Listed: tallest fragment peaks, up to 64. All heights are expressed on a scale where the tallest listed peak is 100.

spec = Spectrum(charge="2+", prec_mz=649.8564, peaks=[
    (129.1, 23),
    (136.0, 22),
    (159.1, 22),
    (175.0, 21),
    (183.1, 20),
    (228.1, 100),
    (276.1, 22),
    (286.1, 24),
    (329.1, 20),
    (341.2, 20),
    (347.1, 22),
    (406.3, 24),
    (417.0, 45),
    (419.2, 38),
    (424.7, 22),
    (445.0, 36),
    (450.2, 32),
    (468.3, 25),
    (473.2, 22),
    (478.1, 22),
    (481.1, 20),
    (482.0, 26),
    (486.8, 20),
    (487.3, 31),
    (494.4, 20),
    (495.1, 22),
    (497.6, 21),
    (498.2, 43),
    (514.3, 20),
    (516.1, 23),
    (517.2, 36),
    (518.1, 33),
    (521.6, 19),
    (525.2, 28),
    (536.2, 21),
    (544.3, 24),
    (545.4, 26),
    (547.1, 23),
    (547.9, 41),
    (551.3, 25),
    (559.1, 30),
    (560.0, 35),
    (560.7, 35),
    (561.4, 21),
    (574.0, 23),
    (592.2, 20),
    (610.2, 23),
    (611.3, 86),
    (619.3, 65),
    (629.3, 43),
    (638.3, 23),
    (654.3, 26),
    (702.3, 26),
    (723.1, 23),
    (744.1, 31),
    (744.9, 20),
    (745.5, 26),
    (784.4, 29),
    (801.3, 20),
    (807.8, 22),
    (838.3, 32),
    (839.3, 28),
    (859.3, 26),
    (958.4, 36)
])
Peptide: LNLSSPQNANLK (confidence 0.90)
Modified residues: none
Theoretical neutral mass: 1297.6990 Da
Mass error: -0.6 ppm
Bond coverage: 4 of 11
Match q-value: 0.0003
Protein match: Na-Ca exchanger/integrin-beta4 (Tery_0599, Q118N1)
Taxon: Trichodesmium erythraeum
Residues the ladder does not order: L1-N2, P6-Q7, N8-K12
Annotated peaks: b2 at 228.1 | b5-NH3 at 498.2 | y9 at 958.4 | y5 at 559.1 | y7 at 784.4 | y1-H2O at 129.1 | y10^2 at 536.2 | b3 at 341.2

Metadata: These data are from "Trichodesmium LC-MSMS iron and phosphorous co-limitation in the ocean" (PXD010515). Derived from Trichodesmium erythraeum IMS101. Proteins were digested with trypsin. Mass spectrometer used: Orbitrap Fusion. Fragment masses are of low resolution, good to about 0.5 m/z.